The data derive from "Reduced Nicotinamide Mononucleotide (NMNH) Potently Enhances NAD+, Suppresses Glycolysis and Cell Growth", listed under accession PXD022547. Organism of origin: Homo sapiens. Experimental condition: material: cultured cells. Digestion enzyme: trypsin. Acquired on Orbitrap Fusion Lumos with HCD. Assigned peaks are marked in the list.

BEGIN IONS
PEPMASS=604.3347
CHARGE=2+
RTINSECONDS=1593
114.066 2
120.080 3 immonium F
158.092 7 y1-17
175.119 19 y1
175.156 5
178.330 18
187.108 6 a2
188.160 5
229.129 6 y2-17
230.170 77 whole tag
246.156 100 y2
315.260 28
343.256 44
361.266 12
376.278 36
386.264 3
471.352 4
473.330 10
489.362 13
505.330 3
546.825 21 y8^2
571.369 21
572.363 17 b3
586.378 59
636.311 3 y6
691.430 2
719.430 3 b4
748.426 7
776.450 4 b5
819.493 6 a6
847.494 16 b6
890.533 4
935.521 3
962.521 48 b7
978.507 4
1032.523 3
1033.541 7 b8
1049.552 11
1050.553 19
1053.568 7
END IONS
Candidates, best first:
  DVK[+229.1629]FGADAR (confidence 99%)
Calculated mass: 1206.6560 Da
Backbone bonds with an ion: 7 of 8
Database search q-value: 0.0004
From protein: 60 kDa heat shock protein, mitochondrial (HSPD1, P10809)
Taxon: Homo sapiens
Order taken from the database: V2-K3